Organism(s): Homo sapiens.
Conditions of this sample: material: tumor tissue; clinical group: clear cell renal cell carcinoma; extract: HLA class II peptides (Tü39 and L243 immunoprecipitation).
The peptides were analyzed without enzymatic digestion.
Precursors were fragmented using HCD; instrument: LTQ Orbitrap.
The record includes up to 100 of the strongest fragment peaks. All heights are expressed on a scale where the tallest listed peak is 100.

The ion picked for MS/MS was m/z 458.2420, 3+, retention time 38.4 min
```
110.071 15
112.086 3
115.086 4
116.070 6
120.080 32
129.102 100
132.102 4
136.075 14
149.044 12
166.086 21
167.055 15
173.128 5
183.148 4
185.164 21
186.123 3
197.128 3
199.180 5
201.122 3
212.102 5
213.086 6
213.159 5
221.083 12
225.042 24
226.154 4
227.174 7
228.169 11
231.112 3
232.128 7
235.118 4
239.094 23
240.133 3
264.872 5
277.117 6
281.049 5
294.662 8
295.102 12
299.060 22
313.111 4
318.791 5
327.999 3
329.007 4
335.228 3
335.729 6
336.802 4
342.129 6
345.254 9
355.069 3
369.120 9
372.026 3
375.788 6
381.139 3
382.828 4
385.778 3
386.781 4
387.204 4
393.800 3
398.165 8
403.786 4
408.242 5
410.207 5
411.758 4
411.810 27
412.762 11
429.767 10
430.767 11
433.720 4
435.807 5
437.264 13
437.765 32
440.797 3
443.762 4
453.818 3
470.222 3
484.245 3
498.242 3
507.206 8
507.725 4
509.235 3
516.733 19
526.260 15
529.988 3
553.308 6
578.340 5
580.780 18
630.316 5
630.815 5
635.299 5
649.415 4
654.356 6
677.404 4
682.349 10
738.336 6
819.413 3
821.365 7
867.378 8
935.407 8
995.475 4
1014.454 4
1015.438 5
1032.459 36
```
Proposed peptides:
1. IVKPNGEKPDEF (99%)
PTMs: none | Calculated mass: 1371.7034 Da | Mass error: +0.5 ppm | Backbone bonds with an ion: 8 of 11 | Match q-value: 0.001 | Organism: Homo sapiens | Neutral mass: 1371.704 Da
Fragment ions: {"y9": 1032.459, "immonium F": 120.080, "y1": 166.086, "a2": 185.164, "y9^2": 516.733, "y10^2": 580.780, "internal-PNGEK": 526.260, "internal-PNGE": 398.165, "y4": 507.206, "y8": 935.407, "y7": 821.365, "y2-H2O": 277.117, "internal-PDE": 342.129, "y11^2 M+1": 630.815, "y11^2": 630.316, "y5": 635.299, "y9-NH3": 1015.438, "b2": 213.159, "y9-H2O^2": 507.725, "y9-H2O": 1014.454, "internal-EKPD": 470.222}